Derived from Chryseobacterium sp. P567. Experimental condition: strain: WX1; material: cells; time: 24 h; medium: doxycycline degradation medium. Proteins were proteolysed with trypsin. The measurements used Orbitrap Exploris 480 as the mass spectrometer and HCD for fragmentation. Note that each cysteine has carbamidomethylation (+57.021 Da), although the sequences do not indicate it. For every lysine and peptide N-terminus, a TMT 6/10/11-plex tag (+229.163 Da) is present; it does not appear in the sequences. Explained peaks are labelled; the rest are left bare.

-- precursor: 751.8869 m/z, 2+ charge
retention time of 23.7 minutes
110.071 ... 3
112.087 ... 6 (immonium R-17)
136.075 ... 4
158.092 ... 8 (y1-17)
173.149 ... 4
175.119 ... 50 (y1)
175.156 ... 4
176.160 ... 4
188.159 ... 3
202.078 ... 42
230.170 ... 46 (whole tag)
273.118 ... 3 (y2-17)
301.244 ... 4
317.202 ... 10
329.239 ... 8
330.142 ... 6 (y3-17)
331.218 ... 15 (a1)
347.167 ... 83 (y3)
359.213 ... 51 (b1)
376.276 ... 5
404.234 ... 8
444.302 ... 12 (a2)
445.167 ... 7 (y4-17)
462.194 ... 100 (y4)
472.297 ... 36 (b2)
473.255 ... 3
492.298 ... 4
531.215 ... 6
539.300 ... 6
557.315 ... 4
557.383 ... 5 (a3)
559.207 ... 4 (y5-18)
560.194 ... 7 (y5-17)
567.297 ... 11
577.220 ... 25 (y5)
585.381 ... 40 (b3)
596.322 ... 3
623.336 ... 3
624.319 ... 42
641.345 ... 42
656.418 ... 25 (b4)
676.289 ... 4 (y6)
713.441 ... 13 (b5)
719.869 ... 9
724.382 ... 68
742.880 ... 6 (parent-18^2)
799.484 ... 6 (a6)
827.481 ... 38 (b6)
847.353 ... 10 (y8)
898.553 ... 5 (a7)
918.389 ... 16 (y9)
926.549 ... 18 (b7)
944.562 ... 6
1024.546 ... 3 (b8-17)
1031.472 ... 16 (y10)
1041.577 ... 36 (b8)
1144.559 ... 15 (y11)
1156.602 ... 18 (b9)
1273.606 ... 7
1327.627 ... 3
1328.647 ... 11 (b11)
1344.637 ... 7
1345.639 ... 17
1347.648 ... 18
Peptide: EILAGNVN(deam)DGDR 99%
Molecular formula: C59[13C]4H104N17[15N]O24
Mass error: +1.1 ppm
Matched intensity: 68%
Neutral mass: 1501.759 Da
Residues whose order the peaks leave open: G10-D11